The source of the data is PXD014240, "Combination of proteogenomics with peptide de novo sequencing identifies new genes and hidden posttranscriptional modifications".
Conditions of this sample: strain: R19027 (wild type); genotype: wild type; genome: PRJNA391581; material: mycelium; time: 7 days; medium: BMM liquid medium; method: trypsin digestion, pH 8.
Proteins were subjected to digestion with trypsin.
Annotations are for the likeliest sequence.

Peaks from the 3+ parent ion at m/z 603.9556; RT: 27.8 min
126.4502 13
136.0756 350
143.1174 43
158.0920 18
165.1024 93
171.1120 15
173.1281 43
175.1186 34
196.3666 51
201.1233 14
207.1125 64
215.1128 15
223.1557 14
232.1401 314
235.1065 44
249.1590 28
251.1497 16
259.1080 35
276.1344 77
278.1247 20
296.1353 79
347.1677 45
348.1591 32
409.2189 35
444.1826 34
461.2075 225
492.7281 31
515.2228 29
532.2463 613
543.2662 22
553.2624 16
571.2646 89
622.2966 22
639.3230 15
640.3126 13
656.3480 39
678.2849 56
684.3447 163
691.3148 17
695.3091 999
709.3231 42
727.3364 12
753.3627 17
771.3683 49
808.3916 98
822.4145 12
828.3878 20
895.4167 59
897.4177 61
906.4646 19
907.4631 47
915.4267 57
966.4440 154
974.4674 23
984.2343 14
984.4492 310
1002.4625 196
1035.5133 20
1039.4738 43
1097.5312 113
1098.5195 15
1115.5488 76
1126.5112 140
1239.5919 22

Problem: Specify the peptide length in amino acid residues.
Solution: It contains 17 residues.

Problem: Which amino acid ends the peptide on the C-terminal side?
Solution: Arginine (R)

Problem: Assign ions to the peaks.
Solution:
175.1186: y1
232.1401: y2
347.1677: y3
461.2075: y4
532.2463: y5
695.3091: y6
348.1591: y6²⁺
808.3916: y7
895.4167: y8
1039.4738: y10
1126.5112: y11
1239.5919: y12
276.1344: b2
571.2646: b5
684.3447: b6
771.3683: b7
828.3878: b8
915.4267: b9
1002.4625: b10
1115.5488: b11
158.0920: y1-NH3
215.1128: y2-NH3
444.1826: y4-NH3
515.2228: y5-NH3
678.2849: y6-NH3
259.1080: b2-NH3
753.3627: b7-H2O
897.4177: b9-H2O
984.4492: b10-H2O
492.7281: b10-H2O²⁺
1097.5312: b11-H2O
1098.5195: b11-NH3
543.2662: a5
656.3480: a6
974.4674: a10
173.1281: int(IS-CO)
201.1233: int(IS)
207.1125: int(YA-CO)
223.1557: int(HI-CO)
235.1065: int(YA)
251.1497: int(HI)
278.1247: int(SAH-H2O)
296.1353: int(SAH)
409.2189: int(SAHI)
136.0756: imm(Y)

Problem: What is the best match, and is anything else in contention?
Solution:
1) FQSAHISGSSIYANDGR | 99%

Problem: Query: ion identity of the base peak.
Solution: m/z 695.3091 corresponds to y6, i.e. the last 6 residues (YANDGR), charge 1+.

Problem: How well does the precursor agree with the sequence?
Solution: The m/z calculates to 603.9553, so the error is +0.4 ppm.

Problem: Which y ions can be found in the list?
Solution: y1, y2, y3, y4, y5, y6, y7, y8, y10, y11 and y12.

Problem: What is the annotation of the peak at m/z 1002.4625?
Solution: mz=1002.4625; ion=b10; description=the first 10 residues (FQSAHISGSS), charge 1+